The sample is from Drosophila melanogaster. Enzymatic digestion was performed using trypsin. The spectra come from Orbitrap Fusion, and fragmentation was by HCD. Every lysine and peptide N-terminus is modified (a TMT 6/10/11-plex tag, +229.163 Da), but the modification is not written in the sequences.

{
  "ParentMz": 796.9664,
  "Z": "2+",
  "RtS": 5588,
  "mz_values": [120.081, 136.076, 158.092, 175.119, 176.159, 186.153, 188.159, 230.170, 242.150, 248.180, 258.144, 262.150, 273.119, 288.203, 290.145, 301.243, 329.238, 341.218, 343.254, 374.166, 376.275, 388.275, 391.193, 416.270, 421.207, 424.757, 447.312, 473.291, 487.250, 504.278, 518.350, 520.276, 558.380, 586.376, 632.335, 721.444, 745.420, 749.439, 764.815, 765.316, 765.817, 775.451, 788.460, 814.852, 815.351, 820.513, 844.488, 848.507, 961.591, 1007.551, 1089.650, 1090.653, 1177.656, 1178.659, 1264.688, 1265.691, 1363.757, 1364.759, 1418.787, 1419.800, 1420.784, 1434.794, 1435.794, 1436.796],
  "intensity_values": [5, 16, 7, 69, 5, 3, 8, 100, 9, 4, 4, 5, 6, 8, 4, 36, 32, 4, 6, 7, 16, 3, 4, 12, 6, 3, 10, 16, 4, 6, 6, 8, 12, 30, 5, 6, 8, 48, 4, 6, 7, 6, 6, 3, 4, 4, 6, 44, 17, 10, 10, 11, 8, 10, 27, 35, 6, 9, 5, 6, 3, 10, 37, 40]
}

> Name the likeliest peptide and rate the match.
VSGLYVIQITDR (firm, 99%)

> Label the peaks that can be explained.
immonium Y (136.076), y1-17 (158.092), y1 (175.119), intact tag (230.170), int IQ (242.150), int SGL (258.144), y2-17 (273.119), y2 (290.145), a1 (301.243), b1 (329.238), int VIQ (341.218), y3-17 (374.166), a2 (388.275), y3 (391.193), b2 (416.270), int SGLY (421.207), b3 (473.291), y4-17 (487.250), y4 (504.278), a4 (558.380), b4 (586.376), y5 (632.335), a5 (721.444), y6 (745.420), b5 (749.439), a6 (820.513), y7 (844.488), b6 (848.507), b7 (961.591), y8 (1007.551), b8 (1089.650), b8 isotope (1090.653), y10 (1177.656), y10 isotope (1178.659), y11 (1264.688), y11 isotope (1265.691)

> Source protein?
Ragulator complex protein LAMTOR3 homolog (Lamtor3, Q9VJD2), residues 16 to 27.

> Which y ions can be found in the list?
y1, y2, y3, y4, y5, y6, y7, y8, y10 and y11.

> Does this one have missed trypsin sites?
None were missed.

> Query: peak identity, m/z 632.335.
The ion y5 gives the peak at m/z 632.335; it corresponds to the last 5 residues (QITDR), charge 1+.